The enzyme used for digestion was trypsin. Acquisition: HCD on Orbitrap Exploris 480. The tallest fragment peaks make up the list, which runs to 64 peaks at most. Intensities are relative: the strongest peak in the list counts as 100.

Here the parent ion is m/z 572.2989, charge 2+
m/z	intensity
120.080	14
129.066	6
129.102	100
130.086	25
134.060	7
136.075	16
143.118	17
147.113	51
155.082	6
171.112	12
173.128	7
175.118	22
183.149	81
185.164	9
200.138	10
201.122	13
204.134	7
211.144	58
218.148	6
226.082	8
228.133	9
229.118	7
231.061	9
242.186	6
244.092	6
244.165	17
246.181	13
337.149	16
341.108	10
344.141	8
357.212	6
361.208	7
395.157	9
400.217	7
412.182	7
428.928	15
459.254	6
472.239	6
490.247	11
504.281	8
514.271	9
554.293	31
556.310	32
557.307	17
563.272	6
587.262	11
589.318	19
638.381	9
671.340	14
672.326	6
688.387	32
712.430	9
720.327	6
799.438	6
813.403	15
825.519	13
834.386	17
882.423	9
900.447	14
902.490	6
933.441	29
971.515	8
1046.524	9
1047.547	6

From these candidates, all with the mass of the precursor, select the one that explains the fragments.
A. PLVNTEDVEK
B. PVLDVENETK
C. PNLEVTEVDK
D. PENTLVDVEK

A fits best. How many b and y ions match? 7 for A, 3 for B, 4 for C and 5 for D.

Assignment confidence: fairly confident
Peak annotations: 129.102 -> y1-H2O; 130.086 -> y1-NH3; 147.113 -> y1; 183.149 -> a2; 211.144 -> b2; 344.141 -> int EDV; 357.212 -> y3-H2O; 472.239 -> y4-H2O; 490.247 -> y4; 720.327 -> y6; 834.386 -> y7; 933.441 -> y8; 1046.524 -> y9